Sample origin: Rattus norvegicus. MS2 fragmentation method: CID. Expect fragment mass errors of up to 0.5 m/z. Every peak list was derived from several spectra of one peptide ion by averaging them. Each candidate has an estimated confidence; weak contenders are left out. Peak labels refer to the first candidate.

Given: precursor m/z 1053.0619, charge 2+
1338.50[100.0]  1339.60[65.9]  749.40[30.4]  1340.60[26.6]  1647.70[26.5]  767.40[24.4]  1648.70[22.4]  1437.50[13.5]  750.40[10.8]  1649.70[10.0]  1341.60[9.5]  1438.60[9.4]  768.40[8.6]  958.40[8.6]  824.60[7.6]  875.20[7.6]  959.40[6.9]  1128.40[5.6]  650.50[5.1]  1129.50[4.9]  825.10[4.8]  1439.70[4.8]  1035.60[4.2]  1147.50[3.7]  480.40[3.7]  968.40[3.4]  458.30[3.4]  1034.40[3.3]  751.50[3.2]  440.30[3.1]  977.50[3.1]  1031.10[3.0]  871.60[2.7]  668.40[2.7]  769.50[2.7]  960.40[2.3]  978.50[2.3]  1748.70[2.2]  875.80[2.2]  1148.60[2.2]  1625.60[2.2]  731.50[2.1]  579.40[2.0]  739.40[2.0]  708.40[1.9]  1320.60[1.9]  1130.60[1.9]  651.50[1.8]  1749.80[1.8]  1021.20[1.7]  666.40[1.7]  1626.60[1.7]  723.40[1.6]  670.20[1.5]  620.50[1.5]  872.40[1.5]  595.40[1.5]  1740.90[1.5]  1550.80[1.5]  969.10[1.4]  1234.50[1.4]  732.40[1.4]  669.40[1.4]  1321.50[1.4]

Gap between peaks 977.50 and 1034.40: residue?
gap=56.90; residue=glycine (G); residue mass=57.02

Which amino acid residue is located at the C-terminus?
Lysine, symbol K.

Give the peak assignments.
958.40 → y8
1128.40 → y10 +GI
1338.50 → y12 +PL
1437.50 → y13 +V
1647.70 → y15 +PI
824.60 → y15++
1748.70 → y16 +T
458.30 → b5
668.40 → b7 +PI
767.40 → b8 +V
977.50 → b10 +PL
1034.40 → b11 +G
1147.50 → b12 +I
1625.60 → b16
749.40 → b8-H2O
669.40 → b7 iso1
750.40 → b8-H2O iso1
768.40 → b8 iso1
978.50 → b10 iso1
1148.60 → b12 iso1
1339.60 → y12 iso1
1438.60 → y13 iso1
1626.60 → b16 iso1
1648.70 → y15 iso1
1749.80 → y16 iso1

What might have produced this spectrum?
GIGETPIVPLGISYLDDFAK
Estimated confidence: firm
Lower-ranked matches: none

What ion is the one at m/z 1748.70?
The signal at m/z 1748.70 corresponds to y16, namely the last 16 residues (TPIVPLGISYLDDFAK), charge 1+.

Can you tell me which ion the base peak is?
At m/z 1338.50 the ion is y12, which denotes the last 12 residues (PLGISYLDDFAK), charge 1+.

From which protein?
Solute carrier organic anion transporter family member 1B2 (Slco1b2, Q9QZX8), residues 179 to 198.